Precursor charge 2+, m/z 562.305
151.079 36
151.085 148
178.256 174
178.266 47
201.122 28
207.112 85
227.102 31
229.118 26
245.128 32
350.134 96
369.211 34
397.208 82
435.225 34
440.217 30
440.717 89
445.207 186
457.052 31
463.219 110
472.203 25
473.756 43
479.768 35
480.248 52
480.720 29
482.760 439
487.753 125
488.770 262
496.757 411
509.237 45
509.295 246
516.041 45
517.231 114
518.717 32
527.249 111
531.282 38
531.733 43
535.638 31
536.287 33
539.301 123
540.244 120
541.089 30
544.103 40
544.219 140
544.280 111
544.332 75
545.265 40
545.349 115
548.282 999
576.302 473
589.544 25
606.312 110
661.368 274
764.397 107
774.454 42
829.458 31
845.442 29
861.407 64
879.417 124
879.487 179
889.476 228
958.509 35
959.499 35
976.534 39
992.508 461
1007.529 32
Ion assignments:
879.487 y7
976.534 y8
488.770 y8(2+)
245.128 b2
536.287 b4
764.397 b6
879.417 b7
440.217 b7(2+)
992.508 b8
496.757 b8(2+)
959.499 y8-17
479.768 y8-18(2+)
861.407 b7-18
487.753 b8-18(2+)
Candidate peptides: {"FPYKIDDIL": 0.99}
PTMs: none
Explained intensity: 26%
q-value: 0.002
Protein's organism: Homo sapiens
Precursor neutral mass: 1122.595 Da
Residues the ladder does not order: Y3-K4, I5-D6
Likely also present: SFDLLPREF (2+, m/z 562.29): b3 350.134, b4 463.219, y4 548.282, b5 576.302, y5 661.368, y6 774.454, b7 829.458, y7 889.476

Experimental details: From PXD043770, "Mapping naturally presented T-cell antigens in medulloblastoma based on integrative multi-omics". Sampled organism(s): Homo sapiens. Experimental condition: material: brain tumor tissue; clinical group: medulloblastoma; extract: HLA class I immunoprecipitation (W6/32). The peptides were analyzed without enzymatic digestion. The instrument in this experiment was Orbitrap Fusion Lumos; ions were fragmented by CID.